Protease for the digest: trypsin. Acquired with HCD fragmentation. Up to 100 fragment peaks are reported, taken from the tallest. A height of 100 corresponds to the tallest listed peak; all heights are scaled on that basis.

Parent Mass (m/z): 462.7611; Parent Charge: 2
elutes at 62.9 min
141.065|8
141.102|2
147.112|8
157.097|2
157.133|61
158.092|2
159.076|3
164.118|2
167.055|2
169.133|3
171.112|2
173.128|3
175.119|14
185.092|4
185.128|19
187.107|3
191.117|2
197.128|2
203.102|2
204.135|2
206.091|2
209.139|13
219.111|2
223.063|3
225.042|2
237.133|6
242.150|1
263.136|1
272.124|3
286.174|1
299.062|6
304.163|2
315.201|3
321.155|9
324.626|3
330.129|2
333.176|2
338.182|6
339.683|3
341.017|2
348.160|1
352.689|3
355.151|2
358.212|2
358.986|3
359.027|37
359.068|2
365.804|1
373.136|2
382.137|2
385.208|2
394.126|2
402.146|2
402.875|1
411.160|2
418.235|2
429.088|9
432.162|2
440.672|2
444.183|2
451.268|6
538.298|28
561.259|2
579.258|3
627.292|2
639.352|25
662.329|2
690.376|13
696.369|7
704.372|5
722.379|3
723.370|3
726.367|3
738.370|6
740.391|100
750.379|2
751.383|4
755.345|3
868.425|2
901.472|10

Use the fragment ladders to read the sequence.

A precursor at m/z 462.7611 with charge 2+ means a neutral mass of 923.508 Da.

We read the y series from the C-terminus, starting from water plus a proton (19.018):
y1 175.119: +156.101 = R
y2 338.182: +163.063 = Y
y3 451.268: +113.086 = L/I
y4 538.298: +87.030 = S
y5 639.352: +101.054 = T
y6 740.391: +101.039 = T
MH+ exceeds the last y ion by 184.12, corresponding to perhaps A + L/I (order unknown)

From the N-terminus, the b series, with one proton (1.007) as its origin:
b2 185.128: +184.121 = perhaps A + L/I (order unknown)
b3 286.174: +101.046 = T

Combined: (184.121 Da)TTSLYR. These steps give only the mass of each gap. Read L as L or I.

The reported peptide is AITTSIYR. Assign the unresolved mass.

The gap of 184.121 is AI, calculated 184.121.
Its calculated mass is 923.508 Da, and the precursor gives 923.508.

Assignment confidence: 99%
Assignments: y1 = 175.119; y2 = 338.182; y3 = 451.268; y4 = 538.298; y5 = 639.352; y6 = 740.391; b2 = 185.128; b3 = 286.174; y1-NH3 = 158.092; y2-NH3 = 321.155; y6-H2O = 722.379; y6-NH3 = 723.370; y7-H2O^2+ = 418.235; a2 = 157.133; TT-H2O internal = 185.092; TT internal = 203.102